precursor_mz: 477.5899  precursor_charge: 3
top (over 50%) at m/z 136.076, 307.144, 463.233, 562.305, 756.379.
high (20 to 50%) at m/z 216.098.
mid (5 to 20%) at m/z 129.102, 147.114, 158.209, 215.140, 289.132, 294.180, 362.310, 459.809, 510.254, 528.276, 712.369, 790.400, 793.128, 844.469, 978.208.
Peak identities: {"y(1)": 147.114, "y(2)": 307.144, "y(4)": 463.233, "y(5)": 562.305, "y(7)": 790.400, "b(5)": 528.276, "b(7)": 756.379, "y(1)-H2O": 129.102, "y(2)-H2O": 289.132, "b(5)-H2O": 510.254, "internal-TL": 215.140}
Candidate peptides:
1. TPDTLLDIVGVC[Carbamidomethyl]K | very strong, 99%
Calculated mass: 1429.7487 Da
Bond coverage: 7 of 12
From protein: Replication protein A subunit (LOC113498438, A0A7E5W1Q7)
Position in protein: 297-309
Taxon: Trichoplusia ni
Measured neutral mass: 1429.748 Da
Order not fixed by the main ion series: T1-L5, G10-V11

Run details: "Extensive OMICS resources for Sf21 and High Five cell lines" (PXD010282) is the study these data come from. Species in the dataset: Spodoptera frugiperda and Trichoplusia ni. Sample details: strain: High Five; material: cells; extract: tryptic peptides, high pH reversed-phase prefractionated; method: MaxQuant Andromeda peak list, HCD FTMS. Proteins were proteolysed with trypsin. Processing: isotope clusters collapsed and converted to charge 1; other peaks left as measured.